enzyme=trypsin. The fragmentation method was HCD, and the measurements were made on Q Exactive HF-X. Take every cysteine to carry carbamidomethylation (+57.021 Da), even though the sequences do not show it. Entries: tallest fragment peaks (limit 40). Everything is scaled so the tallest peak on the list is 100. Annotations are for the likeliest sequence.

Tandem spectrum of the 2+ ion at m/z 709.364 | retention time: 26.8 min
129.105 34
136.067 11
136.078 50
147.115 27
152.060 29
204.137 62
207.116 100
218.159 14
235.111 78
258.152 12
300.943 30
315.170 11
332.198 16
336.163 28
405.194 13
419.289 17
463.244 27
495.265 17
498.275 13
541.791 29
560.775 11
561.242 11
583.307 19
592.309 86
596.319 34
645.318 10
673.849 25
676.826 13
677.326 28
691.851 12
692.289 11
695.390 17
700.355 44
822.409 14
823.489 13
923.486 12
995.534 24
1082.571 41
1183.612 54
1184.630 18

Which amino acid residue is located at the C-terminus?
Lysine (K)

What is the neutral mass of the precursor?
1416.713 Da; that is (m/z − 1.00728) times 2.

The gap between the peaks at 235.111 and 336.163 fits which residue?
A gap of 101.052 fits threonine (T), residue mass 101.048.

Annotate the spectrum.
129.105 → y1-H2O
136.078 → Imm-Y
147.115 → y1
204.137 → y2
207.116 → a2
235.111 → b2
315.170 → y3-NH3
332.198 → y3
336.163 → b3
495.265 → y4
541.791 → y10++
583.307 → y11-H2O++
592.309 → y11++
596.319 → y5
673.849 → y12++
695.390 → y6
700.355 → parent-H2O++
822.409 → b8
995.534 → y9
1082.571 → y10
1183.612 → y11

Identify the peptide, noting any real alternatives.
AYTSGDKVTYQGK - 0.99

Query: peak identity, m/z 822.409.
m/z 822.409 is b8: the first 8 residues (AYTSGDKV), charge 1+.

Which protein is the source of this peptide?
Chitin-binding protein (CKN69_05250, A0A7Z8CZB5, Carnobacterium divergens), residues 451 to 463.

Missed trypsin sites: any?
1, located after K7.

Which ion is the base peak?
m/z 207.116 is a2: the first 2 residues (AY), charge 1+, minus CO.